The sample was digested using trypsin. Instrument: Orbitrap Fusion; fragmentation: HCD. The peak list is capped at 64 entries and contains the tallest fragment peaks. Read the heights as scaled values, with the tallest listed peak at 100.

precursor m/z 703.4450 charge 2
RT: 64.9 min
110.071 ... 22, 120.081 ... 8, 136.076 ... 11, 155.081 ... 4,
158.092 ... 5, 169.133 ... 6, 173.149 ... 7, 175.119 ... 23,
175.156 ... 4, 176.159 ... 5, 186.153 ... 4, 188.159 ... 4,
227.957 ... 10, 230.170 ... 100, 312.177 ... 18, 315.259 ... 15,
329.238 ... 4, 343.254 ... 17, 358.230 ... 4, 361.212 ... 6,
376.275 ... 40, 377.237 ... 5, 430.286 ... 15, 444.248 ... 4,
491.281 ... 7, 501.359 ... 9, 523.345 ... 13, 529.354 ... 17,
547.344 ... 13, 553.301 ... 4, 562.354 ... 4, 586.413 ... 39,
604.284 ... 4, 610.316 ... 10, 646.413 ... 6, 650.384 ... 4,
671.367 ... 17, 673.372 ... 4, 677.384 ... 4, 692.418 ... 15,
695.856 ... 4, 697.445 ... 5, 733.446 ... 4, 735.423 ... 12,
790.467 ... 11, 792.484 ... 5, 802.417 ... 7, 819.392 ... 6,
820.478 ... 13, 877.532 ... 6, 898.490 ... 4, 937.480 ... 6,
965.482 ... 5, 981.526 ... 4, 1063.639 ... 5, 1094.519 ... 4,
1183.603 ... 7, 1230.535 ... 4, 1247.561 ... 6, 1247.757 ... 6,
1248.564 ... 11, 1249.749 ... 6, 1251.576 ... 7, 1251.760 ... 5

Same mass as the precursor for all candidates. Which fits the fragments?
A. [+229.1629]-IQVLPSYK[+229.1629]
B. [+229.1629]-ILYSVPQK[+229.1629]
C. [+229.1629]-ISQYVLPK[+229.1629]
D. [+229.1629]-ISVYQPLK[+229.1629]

D, that is, [+229.1629]-ISVYQPLK[+229.1629]. The b and y ion matches total 3 for A, 3 for B, 6 for C and 9 for D.

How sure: 99%
Matched peaks: Y immonium at 136.076; tag ion at 230.170; a1+ at 315.259; b1+ at 343.254; y1+ at 376.275; b2+ at 430.286; a3+ at 501.359; b3+ at 529.354; y3+ at 586.413; b4+ at 692.418; y4-NH3+ at 697.445; a5+ at 792.484; b5+ at 820.478; y5+ at 877.532; y7+ at 1063.639